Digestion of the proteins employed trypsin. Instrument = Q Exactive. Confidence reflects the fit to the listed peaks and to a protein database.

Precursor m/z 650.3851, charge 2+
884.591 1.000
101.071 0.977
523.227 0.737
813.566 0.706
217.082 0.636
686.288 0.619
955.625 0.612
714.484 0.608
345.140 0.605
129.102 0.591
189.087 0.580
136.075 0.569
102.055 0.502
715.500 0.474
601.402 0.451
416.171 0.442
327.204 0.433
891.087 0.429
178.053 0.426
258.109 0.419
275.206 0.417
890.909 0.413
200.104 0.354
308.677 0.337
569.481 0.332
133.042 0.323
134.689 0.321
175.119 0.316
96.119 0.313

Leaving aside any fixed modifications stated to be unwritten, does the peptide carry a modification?
No modification to report.

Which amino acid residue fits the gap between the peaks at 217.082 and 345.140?
A gap of 128.058 fits glutamine (Q), residue mass 128.059.

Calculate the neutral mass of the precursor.
The neutral mass is 1298.756 Da, from (m/z − 1.00728) × 2.

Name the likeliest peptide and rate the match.
SEQAAVLAAAIKK
Confidence: 99%

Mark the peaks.
101.071,imm(Q)
102.055,imm(E)
129.102,y1-H2O
189.087,a2
200.104,QA internal
217.082,b2
258.109,EQ internal
275.206,y2
327.204,LAAA internal
345.140,b3
416.171,b4
601.402,y6
714.484,y7
813.566,y8
884.591,y9
955.625,y10

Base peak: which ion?
The m/z 884.591 peak is y9, meaning the last 9 residues (AVLAAAIKK), charge 1+.

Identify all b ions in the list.
b2, b3 and b4.